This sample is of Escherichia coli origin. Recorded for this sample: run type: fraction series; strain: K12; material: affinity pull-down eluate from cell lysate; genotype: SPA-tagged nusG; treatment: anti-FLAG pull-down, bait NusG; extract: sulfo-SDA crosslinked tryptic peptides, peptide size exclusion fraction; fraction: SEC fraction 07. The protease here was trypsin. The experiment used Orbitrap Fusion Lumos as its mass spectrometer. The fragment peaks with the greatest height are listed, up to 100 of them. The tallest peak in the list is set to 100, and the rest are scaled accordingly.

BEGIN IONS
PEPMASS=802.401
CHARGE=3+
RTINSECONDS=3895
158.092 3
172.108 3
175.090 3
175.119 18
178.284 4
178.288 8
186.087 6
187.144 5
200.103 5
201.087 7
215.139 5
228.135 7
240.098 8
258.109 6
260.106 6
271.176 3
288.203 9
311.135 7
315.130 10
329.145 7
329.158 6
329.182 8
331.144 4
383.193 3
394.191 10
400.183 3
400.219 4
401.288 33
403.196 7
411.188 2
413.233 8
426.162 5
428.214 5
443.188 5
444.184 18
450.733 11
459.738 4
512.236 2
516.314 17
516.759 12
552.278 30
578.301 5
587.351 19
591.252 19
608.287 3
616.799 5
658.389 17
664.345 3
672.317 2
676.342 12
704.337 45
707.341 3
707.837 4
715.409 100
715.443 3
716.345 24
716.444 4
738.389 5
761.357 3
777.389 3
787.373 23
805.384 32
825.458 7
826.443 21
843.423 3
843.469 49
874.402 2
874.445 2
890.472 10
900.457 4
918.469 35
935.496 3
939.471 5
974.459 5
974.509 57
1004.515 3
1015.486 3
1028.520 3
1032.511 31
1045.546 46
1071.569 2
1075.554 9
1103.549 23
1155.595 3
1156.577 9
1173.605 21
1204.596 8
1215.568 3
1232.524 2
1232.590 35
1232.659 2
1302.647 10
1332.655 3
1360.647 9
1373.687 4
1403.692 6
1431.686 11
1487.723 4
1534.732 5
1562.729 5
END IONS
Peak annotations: 175.119 is y1 +R; 288.203 is y2 +L; 401.288 is y3 +I; 516.314 is y4 +D; 587.351 is y5 +A; 658.389 is y6 +A; 715.409 is y7 +G; 843.469 is y8 +Q; 974.509 is y9 +M; 1045.546 is y10 +A; 1173.605 is y11 +Q; 1302.647 is y12 +E; 1373.687 is y13 +A; 1487.723 is y14 +N; 329.158 is b3 +RGD; 444.184 is b4 +D; 591.252 is b5 +F; 704.337 is b6 +I; 805.384 is b7 +T; 403.196 is b7^2+; 918.469 is b8 +L; 459.738 is b8^2+; 1032.511 is b9 +N; 516.759 is b9^2+; 1103.549 is b10 +A; 552.278 is b10^2+; 1232.590 is b11 +E; 616.799 is b11^2+; 1360.647 is b12 +Q; 1431.686 is b13 +A; 716.345 is b13^2+; 1562.729 is b14 +M; 874.402 is b16^2+ +QG; 158.092 is y1-NH3; 271.176 is y2-NH3; 825.458 is y8-H2O; 826.443 is y8-NH3; 413.233 is y8-H2O^2+; 1028.520 is y10-NH3; 1155.595 is y11-H2O; 1156.577 is y11-NH3; 578.301 is y11-H2O^2+; 787.373 is b7-H2O; 394.191 is b7-H2O^2+; 900.457 is b8-H2O; 450.733 is b8-H2O^2+; 1015.486 is b9-NH3; 1215.568 is b11-NH3; 608.287 is b11-NH3^2+; 672.317 is b12-NH3^2+; 707.341 is b13-H2O^2+; 707.837 is b13-NH3^2+; 676.342 is a6; 777.389 is a7; 890.472 is a8; 1004.515 is a9; 1075.554 is a10; 1204.596 is a11; 1332.655 is a12; 1403.692 is a13; 1534.732 is a14; 172.108 is internal QA-CO; 186.087 is internal NA; 187.144 is internal IT-CO; 200.103 is internal QA; 201.087 is internal AE; 215.139 is internal IT; 228.135 is internal LN; 240.098 is internal EQ-H2O; 258.109 is internal EQ; 260.106 is internal MQ; 311.135 is internal AEQ-H2O; 315.130 is internal NAE; 329.145 is internal AEQ; 329.182 is internal TLN; 331.144 is internal QAM; 400.183 is internal AEQA; 400.219 is internal TLNA; 428.214 is internal LNAE; 443.188 is internal NAEQ
Assignment: RGDDFITLNAEQAMQGAADILR (high)
PTMs: none; Molecular formula: C101H165N31O35S; Calculated mass: 2404.1805 Da; Explained intensity: 94%; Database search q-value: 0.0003; Protein match: NADH-quinone oxidoreductase subunit G (nuoG, Q8XCX2); Location: 286-307; Observed mass: 2404.181 Da; Stretches of unproven order: R1-D3